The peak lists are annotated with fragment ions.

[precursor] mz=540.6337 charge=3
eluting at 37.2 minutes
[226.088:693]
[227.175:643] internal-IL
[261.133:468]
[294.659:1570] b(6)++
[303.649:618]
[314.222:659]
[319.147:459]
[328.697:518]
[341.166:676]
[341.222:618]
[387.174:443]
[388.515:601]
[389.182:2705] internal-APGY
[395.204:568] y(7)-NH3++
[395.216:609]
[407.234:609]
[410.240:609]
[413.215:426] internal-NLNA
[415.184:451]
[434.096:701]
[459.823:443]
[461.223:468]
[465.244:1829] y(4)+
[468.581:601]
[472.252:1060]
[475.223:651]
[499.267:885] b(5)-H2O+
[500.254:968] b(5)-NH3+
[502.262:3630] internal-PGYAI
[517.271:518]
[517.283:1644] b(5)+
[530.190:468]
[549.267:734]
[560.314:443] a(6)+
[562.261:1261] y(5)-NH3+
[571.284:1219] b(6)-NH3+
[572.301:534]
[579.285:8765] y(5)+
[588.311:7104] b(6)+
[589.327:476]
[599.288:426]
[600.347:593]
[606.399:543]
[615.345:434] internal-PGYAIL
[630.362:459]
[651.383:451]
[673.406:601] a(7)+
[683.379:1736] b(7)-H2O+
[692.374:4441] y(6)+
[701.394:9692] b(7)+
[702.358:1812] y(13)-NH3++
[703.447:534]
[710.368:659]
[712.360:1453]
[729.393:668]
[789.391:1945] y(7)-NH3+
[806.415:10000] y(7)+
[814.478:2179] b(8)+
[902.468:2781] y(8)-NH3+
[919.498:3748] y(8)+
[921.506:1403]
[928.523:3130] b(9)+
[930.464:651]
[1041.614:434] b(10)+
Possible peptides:
* KAPGYAILNLNAGW[+3.9949]K, 85%
PTMs: oxidation to kynurenine on W14 | Formula: C75H118N20O20 | Error: -2.4 ppm | Explained intensity: 77% | Backbone bonds with an ion: 7 of 14 | Source protein: TonB dependent receptor (CCNA_03615, A0A0H3CDK2) | Protein positions: 620-634 | Species: Caulobacter vibrioides | Precursor neutral mass: 1618.879 Da

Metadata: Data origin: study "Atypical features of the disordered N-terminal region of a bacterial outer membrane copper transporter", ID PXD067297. The sample originates from Caulobacter vibrioides NA1000. Sample conditions: strain: NA1000; medium: PYE. The digestion used trypsin. Spectrometer: timsTOF Pro.